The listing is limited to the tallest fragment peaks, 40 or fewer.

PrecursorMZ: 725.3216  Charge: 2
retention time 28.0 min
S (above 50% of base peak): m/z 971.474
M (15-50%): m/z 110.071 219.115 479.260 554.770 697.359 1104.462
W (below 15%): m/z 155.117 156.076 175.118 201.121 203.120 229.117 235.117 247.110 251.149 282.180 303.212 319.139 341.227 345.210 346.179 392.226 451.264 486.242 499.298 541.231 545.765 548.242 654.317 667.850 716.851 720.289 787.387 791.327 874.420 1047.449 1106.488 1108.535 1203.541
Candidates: {"M(ox)VVGGAQAGDAGTYH": "near certain"}
Bond coverage: 9 of 14
Protein: Immunoglobulin superfamily member 8 (IGSF8, Q969P0)
Position in protein: 255-269
Organism: Homo sapiens
Observed mass: 1448.629 Da
Order taken from the database: M1-V2, G5-Q7, A11-T13
Peak assignments:
m/z 110.071: Imm-H
m/z 156.076: y_1
m/z 219.115: a_2
m/z 247.110: b_2
m/z 282.180: b_3-CH4SO
m/z 319.139: y_2
m/z 346.179: b_3
m/z 548.242: y_5
m/z 720.289: y_7
m/z 787.387: b_9
m/z 791.327: y_8
m/z 1047.449: y_11
m/z 1104.462: y_12
m/z 1203.541: y_13

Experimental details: The sample was taken from Homo sapiens. Acquired with HCD fragmentation.